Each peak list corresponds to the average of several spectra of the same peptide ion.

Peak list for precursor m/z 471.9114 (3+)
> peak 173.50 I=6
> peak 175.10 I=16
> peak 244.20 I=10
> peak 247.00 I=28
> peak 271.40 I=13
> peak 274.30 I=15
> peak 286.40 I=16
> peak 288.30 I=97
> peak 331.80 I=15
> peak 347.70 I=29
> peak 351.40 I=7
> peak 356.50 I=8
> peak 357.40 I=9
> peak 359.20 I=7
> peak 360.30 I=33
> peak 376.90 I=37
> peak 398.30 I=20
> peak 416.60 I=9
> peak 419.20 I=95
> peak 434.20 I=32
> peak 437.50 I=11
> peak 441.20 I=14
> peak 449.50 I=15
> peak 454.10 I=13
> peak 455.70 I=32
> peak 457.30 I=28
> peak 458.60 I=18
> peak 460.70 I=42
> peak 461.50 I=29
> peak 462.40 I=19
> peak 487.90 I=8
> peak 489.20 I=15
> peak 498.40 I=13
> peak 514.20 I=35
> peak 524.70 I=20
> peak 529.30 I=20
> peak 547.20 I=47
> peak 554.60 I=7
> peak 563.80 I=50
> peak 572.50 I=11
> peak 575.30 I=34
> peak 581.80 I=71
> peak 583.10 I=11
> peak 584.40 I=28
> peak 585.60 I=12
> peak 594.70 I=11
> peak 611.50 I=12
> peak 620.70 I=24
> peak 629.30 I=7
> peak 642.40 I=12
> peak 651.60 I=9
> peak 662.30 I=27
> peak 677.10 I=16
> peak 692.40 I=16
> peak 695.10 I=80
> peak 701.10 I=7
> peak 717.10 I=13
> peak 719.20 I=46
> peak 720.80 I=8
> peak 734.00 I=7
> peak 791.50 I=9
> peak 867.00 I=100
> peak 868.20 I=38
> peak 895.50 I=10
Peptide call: FVTAYLGDAGMLR
Confidence: 0.99
Close rivals: none found
Mods: none
Formula: C64H100N16O18S
Calculated monoisotopic mass: 1412.7122 Da
Explained intensity: 47%
Bond coverage: 8 of 12
From protein: Ecotin (eco, P23827)
Position in protein: 116-128
Order taken from the database: F1-V2, T3-Y5, A9-G10
Ion assignments:
* 288.30 = y2
* 419.20 = y3
* 695.10 = b6
* 563.80 = b11++
* 547.20 = y5
* 719.20 = y7
* 460.70 = b9-H2O++
* 376.90 = b7++
* 360.30 = y7++
* 434.20 = b8++
* 584.40 = y11++
* 247.00 = b2
* 662.30 = y6
* 175.10 = y1
* 331.80 = y6++
* 274.30 = y5++
* 489.20 = b10-H2O++ or y9-H2O++
* 498.40 = y9++ or b10++
* 416.60 = y8++
* 701.10 = y7-H2O
* 554.60 = b11-H2O++

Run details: Sample organism: Escherichia coli. The spectra were recorded with CID fragmentation. Expect fragment mass errors of up to 0.5 m/z.